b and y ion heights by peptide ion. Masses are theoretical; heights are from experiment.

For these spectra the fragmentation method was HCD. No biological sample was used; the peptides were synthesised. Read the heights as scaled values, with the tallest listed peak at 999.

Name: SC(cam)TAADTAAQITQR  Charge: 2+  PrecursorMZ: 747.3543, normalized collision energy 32
175.12   181 (y1),
248.07   519 (b2),
303.18   98 (y2),
349.12   247 (b3),
404.23   359 (y3),
420.15   100 (b4),
517.31   178 (y4),
645.37   175 (y5),
716.40   497 (y6),
787.44   526 (y7),
888.49   778 (y8),
1003.52   924 (y9),
1074.55   999 (y10),
1145.59   641 (y11),
1246.64   636 (y12)

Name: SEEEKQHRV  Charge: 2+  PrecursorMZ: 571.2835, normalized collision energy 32
217.08   808 (b2),
346.12   527 (b3),
411.25   504 (y3),
463.25   609 (y7²⁺),
539.30   999 (y4),
667.40   768 (y5),
796.44   401 (y6),
925.48   677 (y7)

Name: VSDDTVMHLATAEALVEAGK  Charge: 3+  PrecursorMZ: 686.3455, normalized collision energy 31
147.11   437 (y1),
187.11   544 (b2),
204.13   299 (y2),
275.17   474 (y3),
302.13   80 (b3),
344.21   30 (y7²⁺),
404.21   491 (y4),
417.16   64 (b4),
443.19   43 (b8²⁺),
503.28   448 (y5),
518.21   93 (b5),
616.37   253 (y6),
621.30   26 (b12²⁺),
655.36   215 (y13²⁺),
720.88   141 (y14²⁺),
770.41   110 (y15²⁺),
777.88   37 (b15²⁺),
816.45   298 (y8),
820.94   160 (y16²⁺),
878.45   214 (y17²⁺),
885.38   83 (b8),
887.48   258 (y9),
927.45   113 (b18²⁺),
935.96   471 (y18²⁺),
979.48   999 (y19²⁺),
988.53   376 (y10),
998.46   49 (b9),
1059.57   498 (y11),
1069.50   73 (b10),
1172.65   292 (y12),
1309.71   178 (y13),
1370.63   42 (b13),
1440.75   106 (y14),
1554.75   113 (b15)

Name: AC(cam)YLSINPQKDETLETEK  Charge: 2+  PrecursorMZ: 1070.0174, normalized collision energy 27
147.11   132 (y1),
232.08   293 (b2),
276.16   125 (y2),
377.20   559 (y3),
395.14   637 (b3),
506.25   289 (y4),
508.22   245 (b4),
595.25   181 (b5),
619.33   132 (y5),
708.34   110 (b6),
716.35   110 (y12²⁺),
720.38   153 (y6),
772.89   49 (y13²⁺),
816.41   200 (y14²⁺),
817.40   86 (b14²⁺),
822.38   111 (b7),
849.42   194 (y7),
872.95   240 (y15²⁺),
932.44   67 (b16²⁺),
954.48   208 (y16²⁺),
964.45   194 (y8),
1034.50   45 (y17²⁺),
1092.54   111 (y9),
1220.60   46 (y10),
1290.61   130 (b11),
1317.65   999 (y11),
1419.66   110 (b12),
1431.70   656 (y12),
1544.78   119 (y13),
1631.81   193 (y14),
1633.79   141 (b14),
1762.83   131 (b15)

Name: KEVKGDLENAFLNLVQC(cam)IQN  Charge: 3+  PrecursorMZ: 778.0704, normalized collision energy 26
133.06   370 (y1),
261.12   353 (y2),
357.21   106 (b3),
374.20   41 (y3),
485.31   47 (b4),
507.27   77 (b9²⁺),
534.23   72 (y4),
542.79   213 (b10²⁺),
616.32   205 (b11²⁺),
657.36   47 (b6),
662.29   101 (y5),
672.86   229 (b12²⁺),
729.88   527 (b13²⁺),
770.44   60 (b7),
786.43   851 (b14²⁺),
835.96   999 (b15²⁺),
874.45   50 (y7),
899.48   56 (b8),
899.99   692 (b16²⁺),
980.00   650 (b17²⁺),
988.50   124 (y17²⁺),
1013.53   62 (b9),
1036.55   514 (b18²⁺),
1084.56   124 (b10),
1100.58   247 (b19²⁺),
1101.57   64 (y9)

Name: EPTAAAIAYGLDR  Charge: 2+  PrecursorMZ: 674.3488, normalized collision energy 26
175.12   76 (y1),
227.10   36 (b2),
290.15   56 (y2),
328.15   27 (b3),
399.19   54 (b4),
403.23   33 (y3),
404.22   10 (y7²⁺),
439.74   3 (y8²⁺),
460.25   282 (y4),
470.22   83 (b5),
475.26   8 (y9²⁺),
510.78   5 (y10²⁺),
541.26   105 (b6),
561.30   19 (y11²⁺),
609.83   84 (y12²⁺),
623.31   400 (y5),
654.35   51 (b7),
694.35   999 (y6),
725.38   26 (b8),
807.44   714 (y7),
878.47   849 (y8),
888.45   12 (b9),
949.51   478 (y9),
1020.55   135 (y10),
1121.59   113 (y11),
1218.65   3 (y12)

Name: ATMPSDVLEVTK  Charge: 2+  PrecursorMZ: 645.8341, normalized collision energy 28
147.11   40 (y1),
173.09   96 (b2),
248.16   45 (y2),
304.13   5 (b3),
347.23   35 (y3),
476.27   43 (y4),
494.27   879 (y9²⁺),
559.79   278 (y10²⁺),
589.36   64 (y5),
610.32   4 (y11²⁺),
688.42   52 (y6),
803.45   83 (y7),
890.48   178 (y8),
987.54   999 (y9),
1118.58   109 (y10),
1219.62   4 (y11)

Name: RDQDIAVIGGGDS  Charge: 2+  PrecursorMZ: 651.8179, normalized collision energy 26
106.05   37 (y1),
221.08   152 (y2),
272.14   8 (b2),
278.10   58 (y3),
335.12   119 (y4),
350.17   51 (b6²⁺),
392.14   603 (y5),
399.71   135 (b7²⁺),
456.25   86 (b8²⁺),
484.76   70 (b9²⁺),
505.23   547 (y6),
513.27   19 (b10²⁺),
515.22   89 (b4),
541.78   6 (b11²⁺),
599.30   6 (b12²⁺),
604.29   91 (y7),
628.30   196 (b5),
675.33   71 (y8),
699.34   304 (b6),
788.41   4 (y9),
798.41   999 (b7),
911.49   908 (b8),
968.52   190 (b9),
1025.54   97 (b10),
1082.56   87 (b11),
1197.59   16 (b12)